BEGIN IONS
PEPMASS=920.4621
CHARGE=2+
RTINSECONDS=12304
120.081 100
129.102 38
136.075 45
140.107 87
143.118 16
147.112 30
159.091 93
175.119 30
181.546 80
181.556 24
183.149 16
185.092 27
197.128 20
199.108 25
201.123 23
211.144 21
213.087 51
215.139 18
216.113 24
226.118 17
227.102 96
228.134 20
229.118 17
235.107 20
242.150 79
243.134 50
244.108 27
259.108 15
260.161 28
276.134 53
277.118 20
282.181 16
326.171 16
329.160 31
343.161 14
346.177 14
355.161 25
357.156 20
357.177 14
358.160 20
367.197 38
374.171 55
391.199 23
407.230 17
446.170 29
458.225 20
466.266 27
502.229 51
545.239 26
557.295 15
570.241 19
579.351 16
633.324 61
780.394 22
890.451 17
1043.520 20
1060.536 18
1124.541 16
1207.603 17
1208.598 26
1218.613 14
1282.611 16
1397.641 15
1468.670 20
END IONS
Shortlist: {"LTGK(prop)DVNFEFPEFQL": 0.40}
Interpreted peaks: immonium F at 120.081, b2-H2O at 197.128, b2 at 215.139, y2-H2O at 242.150, y2-NH3 at 243.134, y2 at 260.161, y3 at 407.230, y5 at 633.324, y6 at 780.394, b9 at 1060.536, b10 at 1207.603

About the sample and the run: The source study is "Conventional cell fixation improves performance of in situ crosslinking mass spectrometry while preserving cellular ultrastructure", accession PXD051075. Species in the dataset: Escherichia coli and Homo sapiens. Digested with trypsin. Run on Orbitrap Eclipse, fragmented with HCD.